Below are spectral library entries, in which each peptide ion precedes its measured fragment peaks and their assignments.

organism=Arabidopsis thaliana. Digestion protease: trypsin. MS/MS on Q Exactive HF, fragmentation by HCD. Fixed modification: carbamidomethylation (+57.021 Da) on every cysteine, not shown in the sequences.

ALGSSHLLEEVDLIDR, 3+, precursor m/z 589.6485
mz=102.055 int=91 E immonium
mz=110.072 int=146 H immonium
mz=120.081 int=166
mz=129.102 int=95
mz=130.065 int=64
mz=130.086 int=64
mz=136.076 int=126
mz=147.113 int=122
mz=157.134 int=843 a2+
mz=159.091 int=61
mz=175.119 int=238 y1+
mz=183.113 int=52
mz=185.092 int=52
mz=185.129 int=233 b2+
mz=197.103 int=49 int. SH-CO
mz=201.124 int=118 int. EV-CO
mz=213.087 int=94
mz=225.098 int=316 int. SH
mz=229.117 int=77 int. EV
mz=263.139 int=999
mz=267.110 int=59
mz=290.146 int=85 y2+
mz=294.179 int=61
mz=301.951 int=74
mz=312.178 int=55
mz=341.157 int=62
mz=364.188 int=75
mz=369.152 int=144 int. GSSH
mz=403.230 int=196 y3+
mz=407.168 int=56
mz=425.173 int=64
mz=454.239 int=106
mz=464.286 int=51
mz=471.295 int=69
mz=482.236 int=214
mz=516.314 int=226 y4+
mz=520.254 int=53
mz=538.264 int=110
mz=545.788 int=49
mz=562.780 int=50
mz=595.322 int=113
mz=631.341 int=429 y5+
mz=666.357 int=53 b7+
mz=676.365 int=45 y11++
mz=701.326 int=90
mz=724.361 int=85
mz=730.411 int=118 y6+
mz=759.423 int=53
mz=791.906 int=300 y14++
mz=814.417 int=65
mz=853.406 int=85
mz=859.452 int=114 y7+
mz=897.452 int=93
mz=908.479 int=71 b9+
mz=915.453 int=72
mz=953.510 int=171
mz=966.399 int=73
mz=988.492 int=167 y8+
mz=1037.527 int=115 b10+
mz=1067.500 int=45
mz=1081.438 int=55
mz=1101.581 int=214 y9+
mz=1214.667 int=81 y10+
mz=1215.654 int=47
Conf.: near certain